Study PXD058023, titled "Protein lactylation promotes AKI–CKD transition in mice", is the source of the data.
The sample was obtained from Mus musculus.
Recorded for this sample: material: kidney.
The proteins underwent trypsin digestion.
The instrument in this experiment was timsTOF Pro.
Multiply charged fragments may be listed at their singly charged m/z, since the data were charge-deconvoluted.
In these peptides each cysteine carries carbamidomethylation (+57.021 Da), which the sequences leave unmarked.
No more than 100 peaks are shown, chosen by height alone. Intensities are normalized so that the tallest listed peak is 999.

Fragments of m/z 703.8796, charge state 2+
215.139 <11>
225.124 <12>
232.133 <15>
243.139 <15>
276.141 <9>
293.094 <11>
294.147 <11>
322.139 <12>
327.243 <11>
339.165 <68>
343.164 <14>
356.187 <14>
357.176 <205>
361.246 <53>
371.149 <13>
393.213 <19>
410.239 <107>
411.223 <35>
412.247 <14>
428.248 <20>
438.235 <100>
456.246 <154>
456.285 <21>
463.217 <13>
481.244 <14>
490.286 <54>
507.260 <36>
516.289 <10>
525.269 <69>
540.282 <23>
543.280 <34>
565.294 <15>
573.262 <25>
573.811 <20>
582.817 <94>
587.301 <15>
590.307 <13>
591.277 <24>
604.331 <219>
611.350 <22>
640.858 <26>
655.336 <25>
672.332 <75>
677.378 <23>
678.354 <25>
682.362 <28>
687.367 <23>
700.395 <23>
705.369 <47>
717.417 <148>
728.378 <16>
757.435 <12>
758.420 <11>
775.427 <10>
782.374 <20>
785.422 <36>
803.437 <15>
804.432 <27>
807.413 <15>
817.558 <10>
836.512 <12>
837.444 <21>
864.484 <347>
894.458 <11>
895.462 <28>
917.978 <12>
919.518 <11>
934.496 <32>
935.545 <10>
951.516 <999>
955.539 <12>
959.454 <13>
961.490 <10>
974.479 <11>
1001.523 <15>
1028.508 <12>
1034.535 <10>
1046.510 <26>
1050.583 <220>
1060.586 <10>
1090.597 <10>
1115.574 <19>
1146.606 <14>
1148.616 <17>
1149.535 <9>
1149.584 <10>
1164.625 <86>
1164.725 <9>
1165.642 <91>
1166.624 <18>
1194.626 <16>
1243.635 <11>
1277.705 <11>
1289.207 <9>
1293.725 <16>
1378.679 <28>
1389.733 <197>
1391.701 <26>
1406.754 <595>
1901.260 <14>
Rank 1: ELNVSFINEK[hydroxyisobutyryl]K
Assignment confidence: 0.90
Modified residues: hydroxyisobutyrylation on K10
Molecular formula: C63H103N15O21
Cleavages seen: 9 of 10
Observed mass: 1405.745 Da
Order not fixed by the main ion series: K10-K11
Assigned peaks: 361.25 [y(2)] | 490.29 [y(3)] | 604.33 [y(4)] | 717.42 [y(5)] | 864.48 [y(6)] | 951.52 [y(7)] | 1050.58 [y(8)] | 1164.63 [y(9)] | 582.82 [y(9)++] | 1277.71 [y(10)] | 243.14 [b(2)] | 357.18 [b(3)] | 456.25 [b(4)] | 543.28 [b(5)] | 803.44 [b(7)] | 1046.51 [b(9)] | 587.30 [y(4)-NH3] | 700.40 [y(5)-NH3] | 934.50 [y(7)-NH3] | 1146.61 [y(9)-H2O] | 573.81 [y(9)-H2O++] | 225.12 [b(2)-H2O] | 339.17 [b(3)-H2O] | 438.24 [b(4)-H2O] | 525.27 [b(5)-H2O] | 672.33 [b(6)-H2O] | 785.42 [b(7)-H2O] | 1028.51 [b(9)-H2O] | 1243.64 [b(10)-NH3] | 215.14 [a(2)] | 428.25 [a(4)] | 1406.75 [precursor]